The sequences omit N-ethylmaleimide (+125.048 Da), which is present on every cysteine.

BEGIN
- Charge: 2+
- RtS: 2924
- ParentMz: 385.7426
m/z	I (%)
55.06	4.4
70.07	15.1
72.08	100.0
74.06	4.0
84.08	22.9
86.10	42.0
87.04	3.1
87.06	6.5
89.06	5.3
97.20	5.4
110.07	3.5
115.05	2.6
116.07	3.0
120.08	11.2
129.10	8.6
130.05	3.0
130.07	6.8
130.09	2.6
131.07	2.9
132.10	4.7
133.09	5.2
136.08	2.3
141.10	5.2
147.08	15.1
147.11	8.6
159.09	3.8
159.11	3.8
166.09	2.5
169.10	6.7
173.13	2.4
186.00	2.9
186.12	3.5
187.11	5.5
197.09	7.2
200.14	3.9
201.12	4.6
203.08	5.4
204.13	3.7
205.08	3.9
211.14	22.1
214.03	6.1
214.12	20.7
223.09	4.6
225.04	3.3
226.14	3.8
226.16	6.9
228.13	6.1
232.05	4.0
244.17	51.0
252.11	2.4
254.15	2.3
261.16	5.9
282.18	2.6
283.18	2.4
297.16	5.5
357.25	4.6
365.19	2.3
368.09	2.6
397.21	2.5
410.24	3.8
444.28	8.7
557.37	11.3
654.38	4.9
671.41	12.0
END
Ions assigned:
m/z 147.11: y1 +K
m/z 244.17: y2 +P
m/z 357.25: y3 +I
m/z 444.28: y4 +S
m/z 557.37: y5 +I
m/z 671.41: y6 +N
m/z 214.12: b2 +VN
m/z 129.10: y1-18
m/z 130.09: y1-17
m/z 226.16: y2-18
m/z 654.38: y6-17
m/z 197.09: b2-17
m/z 397.21: b4-17
m/z 186.12: a2
m/z 173.13: internal IS-28
m/z 200.14: internal NI-28
m/z 201.12: internal IS
m/z 211.14: internal IP
m/z 228.13: internal NI
m/z 70.07: immonium P
m/z 72.08: immonium V
m/z 84.08: immonium K-17
m/z 86.10: immonium L/I
m/z 87.06: immonium N
Suggested sequence: VNISIPK
Posterior probability: 0.99
Molecular formula: C35H63N9O10; Error: +1.1 ppm; Protein match: K Homology domain-containing protein (vgln-1, Q17832); Position in protein: 959-965; Organism: Caenorhabditis elegans; Observed mass: 769.471 Da; Peptide ends: one end was not made by the enzyme; Order taken from the database: none

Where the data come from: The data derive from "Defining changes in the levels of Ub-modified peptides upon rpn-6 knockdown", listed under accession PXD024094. Sample source (organism): Caenorhabditis elegans. Study of how proteasome loss changes ubiquitinated peptides in young adult Caenorhabditis elegans. Day-5 adult worms were fed control vector RNAi or rpn-6 RNAi, and diGly-modified peptides were enriched and quantified label-free. Worms lysed in urea, trypsin digested, diGly (K-ε-GG) antibody enrichment of Ub-peptides, C18 StageTip cleanup, label-free LC-MS/MS on Q Exactive Plus. Experimental condition: material: whole worms; genotype: wild type; time: day 5 of adulthood; extract: diGly (K-ε-GG) peptide enrichment; treatment: rpn-6 RNAi. The proteins were cleaved with trypsin. The technique used to fragment the peptides was HCD.